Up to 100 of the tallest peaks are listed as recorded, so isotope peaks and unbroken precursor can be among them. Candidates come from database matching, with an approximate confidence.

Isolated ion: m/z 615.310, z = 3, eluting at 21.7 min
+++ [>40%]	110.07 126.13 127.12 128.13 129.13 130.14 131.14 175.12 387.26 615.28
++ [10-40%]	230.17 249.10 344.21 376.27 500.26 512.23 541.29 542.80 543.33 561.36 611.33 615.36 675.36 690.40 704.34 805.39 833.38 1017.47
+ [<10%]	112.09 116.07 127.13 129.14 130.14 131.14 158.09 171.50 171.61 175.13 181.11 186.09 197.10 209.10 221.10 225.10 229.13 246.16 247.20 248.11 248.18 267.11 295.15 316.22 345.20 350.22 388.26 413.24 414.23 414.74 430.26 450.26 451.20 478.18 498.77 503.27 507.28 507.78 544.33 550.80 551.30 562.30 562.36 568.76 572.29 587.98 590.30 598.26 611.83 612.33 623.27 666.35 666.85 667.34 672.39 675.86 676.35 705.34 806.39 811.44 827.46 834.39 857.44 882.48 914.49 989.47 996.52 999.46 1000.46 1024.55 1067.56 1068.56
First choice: [TMT6plex]-DGTSNEPSHEGQK[TMT6plex], probability 99%
Modified residues: a TMT 6/10/11-plex tag on the N-terminus and a TMT 6/10/11-plex tag on K13
Monoisotopic mass: 1842.9114 Da
Explained intensity: 55%
Backbone bonds with an ion: 10 of 12
Protein match: IQ domain-containing protein C (IQCC, Q4KMZ1)
Residues: 415-427
Order taken from the database: G2-T3, G11-Q12
Peak identities: 110.07 (imm(H)), 126.13 (tag reporter), 127.12 (tag reporter), 127.13 (tag reporter), 128.13 (tag reporter), 129.13 (tag reporter), 129.14 (tag reporter), 130.14 (tag reporter), 130.14 (tag reporter), 131.14 (tag reporter), 131.14 (tag reporter), 230.17 (cleaved tag), 345.20 (b1), 376.27 (y1), 414.23 (y5++), 414.74 (y5++ 13C), 451.20 (internal EPSH), 503.27 (b3), 561.36 (y3), 562.30 (a4), 562.36 (y3 13C), 568.76 (b9-H2O++), 572.29 (b4-H2O), 590.30 (b4), 672.39 (y4-H2O), 676.35 (a5), 690.40 (y4), 704.34 (b5), 705.34 (b5 13C), 805.39 (a6), 806.39 (a6 13C), 827.46 (y5), 833.38 (b6), 834.39 (b6 13C), 914.49 (y6), 989.47 (a8), 999.46 (b8-H2O), 1000.46 (b8-H2O 13C), 1017.47 (b8)

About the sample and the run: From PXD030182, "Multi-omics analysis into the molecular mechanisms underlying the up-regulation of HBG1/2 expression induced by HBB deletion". The sample was sourced from Homo sapiens. The sample: strain: HUDEP2; material: cells; mixed conditions: wild type and HBB knockout. The proteins underwent trypsin digestion. The instrument in this experiment was LTQ Orbitrap; ions were fragmented by HCD.